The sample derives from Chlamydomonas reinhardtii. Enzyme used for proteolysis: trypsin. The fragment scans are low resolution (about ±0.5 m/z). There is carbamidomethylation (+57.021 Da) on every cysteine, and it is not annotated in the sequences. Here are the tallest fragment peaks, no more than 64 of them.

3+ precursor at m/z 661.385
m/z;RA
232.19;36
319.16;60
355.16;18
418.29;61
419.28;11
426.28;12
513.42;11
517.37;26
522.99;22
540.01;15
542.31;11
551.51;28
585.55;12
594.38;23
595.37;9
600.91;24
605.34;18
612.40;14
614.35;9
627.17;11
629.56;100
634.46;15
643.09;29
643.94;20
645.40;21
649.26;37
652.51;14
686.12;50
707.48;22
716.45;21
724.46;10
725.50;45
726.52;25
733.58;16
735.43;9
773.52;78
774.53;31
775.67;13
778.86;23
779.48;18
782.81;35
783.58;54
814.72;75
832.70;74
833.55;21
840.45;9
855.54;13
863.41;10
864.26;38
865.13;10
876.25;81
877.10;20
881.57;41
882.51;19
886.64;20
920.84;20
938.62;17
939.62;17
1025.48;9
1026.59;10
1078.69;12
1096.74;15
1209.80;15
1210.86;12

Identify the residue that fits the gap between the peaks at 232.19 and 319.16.
They sit 86.97 apart, and that matches serine (S) (residue mass 87.03).

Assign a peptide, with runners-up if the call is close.
AALVASVLGVGSALGAQVVSGR
Confidence: confident

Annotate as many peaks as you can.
{"y2": 232.19, "y3": 319.16, "b4": 355.16, "y4": 418.29, "y4+i": 419.28, "b5": 426.28, "b6 or b12^2": 513.42, "y5": 517.37, "y11^2": 522.99, "b13-H2O^2": 540.01, "y12^2": 551.51, "b7-H2O": 594.38, "b7-H2O+i": 595.37, "y13^2": 600.91, "b14^2": 605.34, "b7": 612.40, "y14^2": 629.56, "y6": 645.40, "y15^2": 686.12, "b8-H2O": 707.48, "y7": 716.45, "b17-H2O^2": 724.46, "b8": 725.50, "b8+i": 726.52, "b17^2": 733.58, "y16^2": 735.43, "y8": 773.52, "y8+i": 774.53, "y17^2": 778.86, "b18^2": 782.81, "y18^2": 814.72, "b19^2": 832.70, "y19^2": 864.26, "b20^2": 876.25, "b10": 881.57, "b10+i": 882.51, "y9": 886.64, "y20^2": 920.84, "b11": 938.62, "y11-H2O": 1026.59, "b13-H2O": 1078.69, "b13": 1096.74, "b14": 1209.80, "b14+i": 1210.86}

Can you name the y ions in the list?
y2, y3, y4, y5, y6, y7, y8, y9, y11, y12, y13, y14, y15, y16, y17, y18, y19 and y20.